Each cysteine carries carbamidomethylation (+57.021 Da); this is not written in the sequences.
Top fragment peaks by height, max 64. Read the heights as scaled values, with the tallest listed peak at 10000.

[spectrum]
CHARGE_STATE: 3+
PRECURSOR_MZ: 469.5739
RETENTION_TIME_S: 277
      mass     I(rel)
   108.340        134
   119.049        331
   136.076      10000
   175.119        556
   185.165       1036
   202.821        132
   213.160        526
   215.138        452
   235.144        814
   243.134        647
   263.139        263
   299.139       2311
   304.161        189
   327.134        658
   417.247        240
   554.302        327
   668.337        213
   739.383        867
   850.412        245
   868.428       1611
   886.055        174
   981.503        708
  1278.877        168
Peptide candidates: {"YYVLEANHLER": "99%"}
Elemental formula: C64H95N17O19
Intensity explained: 95%
Residues whose order the peaks leave open: A6-N7
Fragment matches: imm(Y) (136.076) | a2 (299.139) | y7 (868.428) | int VL-28 (185.165) | y6 (739.383) | int YV-28 (235.144) | y8 (981.503) | b2 (327.134) | int LE (243.134) | y1 (175.119) | int VL (213.160) | int LE-28 (215.138) | y4 (554.302) | int YV (263.139) | y7-18 (850.412) | y3 (417.247) | y2 (304.161)

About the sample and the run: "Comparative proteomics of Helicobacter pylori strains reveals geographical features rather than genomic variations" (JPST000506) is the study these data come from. Sample details: organism: Helicobacter pylori. Protein cleavage by trypsin.